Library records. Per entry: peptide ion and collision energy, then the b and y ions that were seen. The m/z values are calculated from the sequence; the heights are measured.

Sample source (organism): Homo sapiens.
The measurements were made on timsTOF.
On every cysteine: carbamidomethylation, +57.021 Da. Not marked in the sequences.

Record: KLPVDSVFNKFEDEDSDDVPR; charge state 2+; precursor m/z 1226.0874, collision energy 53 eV
486.267:3999 [y(4)]
553.334:10000 [b(5)]
640.366:3999 [b(6)]
688.326:6875 [y(6)]
803.353:8877 [y(7)]
932.396:7251 [y(8)]
1047.422:2876 [y(9)]
1128.641:3875 [b(10)]
1176.465:2876 [y(10)]
1323.534:7002 [y(11)]

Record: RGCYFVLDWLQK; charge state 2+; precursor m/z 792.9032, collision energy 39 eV
388.255:9229 [y(3)]
574.335:10000 [y(4)]
684.292:9316 [b(5)]
689.362:7349 [y(5)]
783.361:5557 [b(6)]
802.446:6323 [y(6)]
896.445:6240 [b(7)]
901.514:2991 [y(7)]
1011.472:4016 [b(8)]
1197.551:2136 [b(9)]
1310.635:3845 [b(10)]

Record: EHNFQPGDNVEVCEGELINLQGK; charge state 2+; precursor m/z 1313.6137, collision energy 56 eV
332.193:5923 [y(3)]
381.152:3689 [b(3)]
656.279:10000 [b(5)]
925.380:6895 [b(8)]
971.552:4854 [y(9)]

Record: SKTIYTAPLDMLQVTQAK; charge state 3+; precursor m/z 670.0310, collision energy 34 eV
447.256:909 [y(4)]
593.329:9897 [b(5)]
611.313:10000 [b(11)^2+]
674.383:6265 [y(6)]
781.418:7778 [b(14)^2+]
787.467:4949 [y(7)]
862.467:4949 [b(8)]
918.508:5454 [y(8)]
931.490:5757 [b(17)^2+]
1221.618:9292 [b(11)]

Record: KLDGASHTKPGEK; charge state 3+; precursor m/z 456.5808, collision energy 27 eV
242.186:8198 [b(2)]
430.230:6313 [y(4)]
506.265:7622 [y(10)^2+]
558.325:5000 [y(5)]
563.778:6802 [y(11)^2+]
572.304:3032 [b(6)]
620.320:10000 [y(12)^2+]
659.372:5981 [y(6)]
709.363:5244 [b(7)]
796.431:1066 [y(7)]
810.410:4426 [b(8)]